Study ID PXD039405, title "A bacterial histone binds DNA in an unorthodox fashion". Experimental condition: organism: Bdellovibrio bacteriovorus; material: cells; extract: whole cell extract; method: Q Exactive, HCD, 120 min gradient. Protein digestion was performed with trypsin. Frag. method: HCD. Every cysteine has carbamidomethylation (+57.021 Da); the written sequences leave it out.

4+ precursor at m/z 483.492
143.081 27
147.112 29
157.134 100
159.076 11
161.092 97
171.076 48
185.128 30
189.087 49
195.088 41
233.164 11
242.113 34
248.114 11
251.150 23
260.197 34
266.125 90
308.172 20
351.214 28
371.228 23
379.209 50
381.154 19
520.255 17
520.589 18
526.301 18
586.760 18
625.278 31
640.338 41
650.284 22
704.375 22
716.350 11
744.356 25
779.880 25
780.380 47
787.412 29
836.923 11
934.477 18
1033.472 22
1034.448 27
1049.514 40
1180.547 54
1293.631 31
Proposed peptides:
  TSAIAGHLMDFFNHEIK (99%)
Calculated monoisotopic mass: 1929.9407 Da
Share of listed intensity explained: 81%
Bonds covered: 12 of 16
Source protein: Acetyl-CoA hydrolase/transferase family protein (Bd1620, Q6MMK7)
Position in protein: 233-249
Order not shown by the fragments: T1-S2, A3-I4, G6-H7, H14-E15
Peak labels: 157.134 int. AI-CO, 161.092 a2, 266.125 int. AGH, 1180.547 y9, 379.209 int. IAGH, 189.087 b2, 171.076 b2-H2O, 780.380 y13++ isotope, 640.338 y5, 195.088 int. GH, 1049.514 y8, 260.197 y2, 242.113 b3-H2O, 1293.631 y10, 185.128 int. AI, 147.112 y1, 787.412 y6, 779.880 y13++, 744.356 y12++, 371.228 y3-H2O, 251.150 int. HL, 308.172 int. GHL, 381.154 int. NHE, 520.589 y13+++ isotope, 526.301 y4, 934.477 y7, 520.255 y13+++, 159.076 int. SA